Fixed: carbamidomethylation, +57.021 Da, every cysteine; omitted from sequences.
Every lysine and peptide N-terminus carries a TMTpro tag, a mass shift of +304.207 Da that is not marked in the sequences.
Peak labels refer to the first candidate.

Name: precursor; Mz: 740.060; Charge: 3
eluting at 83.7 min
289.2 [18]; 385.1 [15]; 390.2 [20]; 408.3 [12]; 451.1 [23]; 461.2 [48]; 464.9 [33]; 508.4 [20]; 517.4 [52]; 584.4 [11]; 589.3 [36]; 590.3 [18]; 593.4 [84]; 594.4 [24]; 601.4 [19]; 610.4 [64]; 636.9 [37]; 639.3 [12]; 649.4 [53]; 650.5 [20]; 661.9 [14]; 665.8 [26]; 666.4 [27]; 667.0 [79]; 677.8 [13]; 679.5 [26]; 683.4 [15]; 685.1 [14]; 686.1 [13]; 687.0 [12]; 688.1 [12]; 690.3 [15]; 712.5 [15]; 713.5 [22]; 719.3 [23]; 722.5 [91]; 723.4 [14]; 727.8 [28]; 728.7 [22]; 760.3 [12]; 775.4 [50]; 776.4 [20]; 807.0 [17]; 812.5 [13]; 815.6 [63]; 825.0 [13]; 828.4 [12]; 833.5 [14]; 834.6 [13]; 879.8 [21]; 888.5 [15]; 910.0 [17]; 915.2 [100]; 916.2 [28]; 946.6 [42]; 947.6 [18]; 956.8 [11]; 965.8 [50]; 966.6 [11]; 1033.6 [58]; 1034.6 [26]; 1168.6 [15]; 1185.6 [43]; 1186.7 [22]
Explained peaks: 289.2 is y2, 390.2 is y3, 461.2 is y4, 589.3 is y5, 775.4 is y6, 888.5 is y7, 1185.6 is y10, 593.4 is y10^2, 636.9 is y11^2, 649.4 is b3, 833.5 is b5, 946.6 is b6, 1033.6 is b7, 601.4 is b9^2, 722.5 is b11^2, 815.6 is b12^2, 879.8 is b13^2, 915.2 is b14^2, 965.8 is b15^2, 1168.6 is y10-NH3, 584.4 is y10-H2O^2, 713.5 is b11-H2O^2, 590.3 is y5 13C, 650.5 is b3 13C, 776.4 is y6 13C, 947.6 is b6 13C, 1034.6 is b7 13C, 1186.7 is y10 13C
Best match: VNMPSLSPAELWQATNR, secure
Molecular formula: C91[13C]7H157N25[15N]2O29S
Matched intensity: 57%
Protein match: Probable proline--tRNA ligase, mitochondrial (PARS2, Q7L3T8)
Location: 117-133
Species: Homo sapiens
Observed mass: 2217.158 Da
Residues the ladder does not order: V1-M3, P4-S5, P8-A9, N16-R17

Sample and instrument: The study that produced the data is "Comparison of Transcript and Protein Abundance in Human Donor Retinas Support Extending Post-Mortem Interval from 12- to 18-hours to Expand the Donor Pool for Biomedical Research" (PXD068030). The origin of the sample is Homo sapiens. The protein sample was treated with trypsin for digestion. Setup: Orbitrap Eclipse, CID. Fragment m/z values are accurate only to about 0.5.